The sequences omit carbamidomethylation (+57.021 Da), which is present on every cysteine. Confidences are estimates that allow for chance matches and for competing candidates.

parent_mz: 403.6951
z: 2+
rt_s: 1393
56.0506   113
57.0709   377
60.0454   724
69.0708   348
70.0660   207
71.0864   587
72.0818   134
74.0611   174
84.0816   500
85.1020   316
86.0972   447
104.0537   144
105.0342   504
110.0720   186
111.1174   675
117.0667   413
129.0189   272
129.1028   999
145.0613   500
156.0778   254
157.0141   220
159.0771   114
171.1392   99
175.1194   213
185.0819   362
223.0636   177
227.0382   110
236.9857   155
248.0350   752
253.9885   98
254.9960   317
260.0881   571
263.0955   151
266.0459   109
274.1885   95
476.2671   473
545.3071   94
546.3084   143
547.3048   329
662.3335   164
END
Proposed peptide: SGDAAMVR (prob. 99%)
PTMs: none | Calculated mass: 805.3752 Da | Mass error: +0.5 ppm | Matched intensity: 30% | Backbone bonds with an ion: 5 of 7 | Neutral mass: 805.376 Da
Peaks accounted for:
| m/z | ion |
|---|---|
| 60.0454 | a1 |
| 72.0818 | V immonium |
| 104.0537 | M immonium |
| 117.0667 | a2 |
| 145.0613 | b2 |
| 175.1194 | y1 |
| 260.0881 | b3 |
| 274.1885 | y2 |
| 476.2671 | y4 |
| 547.3048 | y5 |
| 662.3335 | y6 |

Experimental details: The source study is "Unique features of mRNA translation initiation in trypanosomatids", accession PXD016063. The study covers Leishmania tarentolae and Trypanosoma cruzi strain CL Brener. Digestion enzyme: trypsin. Instrument = Q Exactive.